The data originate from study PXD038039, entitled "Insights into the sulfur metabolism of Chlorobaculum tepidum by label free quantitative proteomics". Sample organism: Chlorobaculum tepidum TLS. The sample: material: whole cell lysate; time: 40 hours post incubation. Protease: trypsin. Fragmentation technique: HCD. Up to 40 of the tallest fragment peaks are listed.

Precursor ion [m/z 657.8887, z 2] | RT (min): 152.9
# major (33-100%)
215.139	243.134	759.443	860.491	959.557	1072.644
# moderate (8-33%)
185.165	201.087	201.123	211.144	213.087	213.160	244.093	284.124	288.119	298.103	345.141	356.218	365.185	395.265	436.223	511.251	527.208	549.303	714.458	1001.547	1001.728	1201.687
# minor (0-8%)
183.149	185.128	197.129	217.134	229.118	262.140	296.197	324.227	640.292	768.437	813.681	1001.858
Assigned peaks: 183.149 int(PL-CO) | 185.128 int(IA) | 185.165 int(IV-CO) | 201.123 int(VT) | 211.144 int(PL) | 213.160 int(IV) | 215.139 a2+ | 243.134 b2+ | 324.227 int(PLI) | 356.218 b3+ | 365.185 y3+ | 395.265 int(PLIA) | 436.223 y4+ | 549.303 y5+ | 759.443 y7+ | 860.491 y8+ | 959.557 y9+ | 1072.644 y10+ | 1201.687 y11+
Possible peptides:
* IEIVTPLIAMSK, 99%
PTMs: none
Monoisotopic mass: 1313.7629 Da
Precursor error: -0.0 ppm
Explained intensity: 71%
Backbone bonds with an ion: 8 of 11
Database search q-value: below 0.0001
Taxon: Chlorobaculum tepidum